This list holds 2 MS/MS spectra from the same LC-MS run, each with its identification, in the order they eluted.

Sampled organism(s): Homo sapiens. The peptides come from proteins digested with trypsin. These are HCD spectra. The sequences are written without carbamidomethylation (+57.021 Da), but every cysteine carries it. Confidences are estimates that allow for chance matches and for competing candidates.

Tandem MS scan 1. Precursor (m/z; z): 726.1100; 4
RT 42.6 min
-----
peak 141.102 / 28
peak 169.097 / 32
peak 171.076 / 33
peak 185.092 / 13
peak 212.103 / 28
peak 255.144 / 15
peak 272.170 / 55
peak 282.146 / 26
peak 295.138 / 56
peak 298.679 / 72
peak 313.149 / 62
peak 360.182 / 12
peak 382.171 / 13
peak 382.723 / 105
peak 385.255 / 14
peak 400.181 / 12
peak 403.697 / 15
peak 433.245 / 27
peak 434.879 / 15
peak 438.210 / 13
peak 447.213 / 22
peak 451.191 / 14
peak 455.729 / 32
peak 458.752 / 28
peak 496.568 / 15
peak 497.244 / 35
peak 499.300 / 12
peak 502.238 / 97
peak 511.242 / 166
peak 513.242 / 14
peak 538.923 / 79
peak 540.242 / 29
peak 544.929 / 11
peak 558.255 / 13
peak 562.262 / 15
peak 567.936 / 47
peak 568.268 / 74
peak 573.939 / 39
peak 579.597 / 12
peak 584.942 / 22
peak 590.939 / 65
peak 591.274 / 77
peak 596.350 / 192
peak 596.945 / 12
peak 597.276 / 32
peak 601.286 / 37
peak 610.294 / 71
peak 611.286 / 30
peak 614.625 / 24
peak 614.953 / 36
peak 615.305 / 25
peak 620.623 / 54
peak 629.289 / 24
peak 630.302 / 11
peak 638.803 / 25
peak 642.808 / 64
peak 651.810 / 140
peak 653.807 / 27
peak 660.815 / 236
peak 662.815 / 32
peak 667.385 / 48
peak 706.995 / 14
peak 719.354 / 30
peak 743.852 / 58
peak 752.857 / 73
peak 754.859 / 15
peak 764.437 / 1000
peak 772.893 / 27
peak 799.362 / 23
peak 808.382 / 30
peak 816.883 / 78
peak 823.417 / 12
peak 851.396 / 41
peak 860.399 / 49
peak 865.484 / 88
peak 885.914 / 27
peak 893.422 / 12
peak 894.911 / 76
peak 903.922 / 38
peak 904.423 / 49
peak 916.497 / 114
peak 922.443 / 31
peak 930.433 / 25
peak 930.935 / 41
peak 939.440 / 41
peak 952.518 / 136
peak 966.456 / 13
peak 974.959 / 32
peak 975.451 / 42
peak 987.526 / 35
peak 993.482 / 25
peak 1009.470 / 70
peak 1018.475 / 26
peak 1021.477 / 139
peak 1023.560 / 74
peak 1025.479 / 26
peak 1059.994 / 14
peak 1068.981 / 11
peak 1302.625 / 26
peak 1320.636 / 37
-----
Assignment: VPRNHDSSQPTTPSQSSAASTPAPNLPR with an M+1 precursor
Certainty: 90%
Share of listed intensity explained: 74%; Taxon: Homo sapiens; Measured neutral mass: 2900.411 Da (M+1 peak)
Fragment ions: 141.10 [int PA-28], 169.10 [int PA], 185.09 [int PS], 212.10 [int PN], 255.14 [y2-17], 272.17 [y2], 295.14 [int SQP-18], 298.68 [y5^2], 313.15 [int SQP], 360.18 [b6^2], 382.72 [y7^2], 385.26 [y3], 400.18 [int SSQP], 403.70 [b7^2], 433.25 [y8^2], 438.21 [b8-18^2], 447.21 [b8^2], 499.30 [y4], 502.24 [b14^3], 511.24 [b9^2], 544.93 [b15^3], 573.94 [b16^3], 596.35 [y5], 601.29 [b11-18^2], 610.29 [b11^2], 651.81 [b12-18^2], 660.82 [b12^2], 667.39 [y6], 719.35 [b6], 743.85 [b14-18^2], 752.86 [b14^2], 764.44 [y7], 808.38 [b15-17^2], 816.88 [b15^2], 851.40 [b16-18^2], 860.40 [b16^2], 865.48 [y8], 893.42 [b8], 894.91 [b17-18^2], 903.92 [b17^2], 904.42 [b17^2 iso1], 930.43 [b18-18^2], 930.94 [b18-17^2], 939.44 [b18^2], 952.52 [y9], 966.46 [b19-17^2], 974.96 [b19^2], 993.48 [a9], 1009.47 [b20-18^2], 1018.48 [b20^2], 1021.48 [b9], 1023.56 [y10], 1059.99 [b21-18^2], 1068.98 [b21^2], 1302.63 [b12-18], 1320.64 [b12]

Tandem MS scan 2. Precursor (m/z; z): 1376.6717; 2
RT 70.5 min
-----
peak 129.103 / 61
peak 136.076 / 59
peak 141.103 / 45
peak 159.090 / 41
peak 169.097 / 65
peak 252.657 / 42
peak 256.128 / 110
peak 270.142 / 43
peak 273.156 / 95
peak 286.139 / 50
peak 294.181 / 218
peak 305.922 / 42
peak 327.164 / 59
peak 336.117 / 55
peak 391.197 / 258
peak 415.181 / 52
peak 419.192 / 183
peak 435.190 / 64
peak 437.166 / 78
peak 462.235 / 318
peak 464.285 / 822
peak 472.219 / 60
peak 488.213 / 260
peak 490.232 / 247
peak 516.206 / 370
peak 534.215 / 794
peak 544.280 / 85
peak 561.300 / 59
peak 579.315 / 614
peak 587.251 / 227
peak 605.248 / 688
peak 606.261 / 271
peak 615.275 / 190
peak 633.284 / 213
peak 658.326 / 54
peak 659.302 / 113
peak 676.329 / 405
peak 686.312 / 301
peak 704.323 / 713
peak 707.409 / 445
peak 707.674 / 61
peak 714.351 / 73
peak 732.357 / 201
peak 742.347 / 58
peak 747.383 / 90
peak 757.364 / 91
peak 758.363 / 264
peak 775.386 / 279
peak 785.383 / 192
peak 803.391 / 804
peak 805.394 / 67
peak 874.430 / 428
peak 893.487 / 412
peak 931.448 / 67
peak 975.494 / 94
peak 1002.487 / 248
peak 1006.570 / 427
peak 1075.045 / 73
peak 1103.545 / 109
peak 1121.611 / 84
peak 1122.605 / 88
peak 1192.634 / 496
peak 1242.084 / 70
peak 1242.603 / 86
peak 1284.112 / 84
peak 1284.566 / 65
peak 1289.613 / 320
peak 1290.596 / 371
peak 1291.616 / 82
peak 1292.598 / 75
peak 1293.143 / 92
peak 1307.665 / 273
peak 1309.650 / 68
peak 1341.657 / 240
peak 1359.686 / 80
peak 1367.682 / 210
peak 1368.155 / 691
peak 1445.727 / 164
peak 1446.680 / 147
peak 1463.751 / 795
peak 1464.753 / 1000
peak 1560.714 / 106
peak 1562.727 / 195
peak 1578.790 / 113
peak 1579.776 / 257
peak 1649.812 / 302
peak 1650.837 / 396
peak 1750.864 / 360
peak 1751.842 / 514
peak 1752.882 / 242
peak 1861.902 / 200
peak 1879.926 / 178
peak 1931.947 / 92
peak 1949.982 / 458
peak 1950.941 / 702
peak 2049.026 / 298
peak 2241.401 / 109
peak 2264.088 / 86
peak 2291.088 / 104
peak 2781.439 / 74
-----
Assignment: APTGYDVVAQTADGVDADLWKDGLFK
Certainty: 99%
Mass error: -3.8 ppm; Share of listed intensity explained: 69%; Taxon: Homo sapiens; Measured neutral mass: 2751.329 Da
Fragment ions: 129.10 [y1-18], 136.08 [imm(Y)], 141.10 [a2], 159.09 [imm(W)], 169.10 [b2], 256.13 [int PTG], 270.14 [b3], 286.14 [int VDA], 294.18 [y2], 327.16 [b4], 336.12 [int GYD], 415.18 [int DADL], 419.19 [int PTGY], 435.19 [int GYDV], 437.17 [int TGYD], 462.24 [a5], 464.29 [y4], 472.22 [b5-18], 490.23 [b5], 534.22 [int PTGYD], 561.30 [y5-18], 579.32 [y5], 587.25 [b6-18], 605.25 [b6], 633.28 [int PTGYDV], 676.33 [a7], 686.31 [b7-18], 704.32 [b7], 707.41 [y6], 785.38 [b8-18], 803.39 [b8], 874.43 [b9], 893.49 [y7], 931.45 [y17-17^2], 975.49 [y18^2], 1002.49 [b10], 1006.57 [y8], 1103.55 [b11], 1121.61 [y9], 1122.61 [y9 iso1], 1192.63 [y10], 1284.11 [y24-17^2], 1289.61 [b13], 1307.67 [y11], 1367.68 [parent-18^2], 1368.16 [parent-17^2], 1445.73 [y13-18], 1463.75 [y13], 1464.75 [y13 iso1], 1560.71 [b16], 1578.79 [y14], 1649.81 [y15], 1750.86 [y16], 1861.90 [y17-17], 1931.95 [y18-18], 1949.98 [y18], 2049.03 [y19]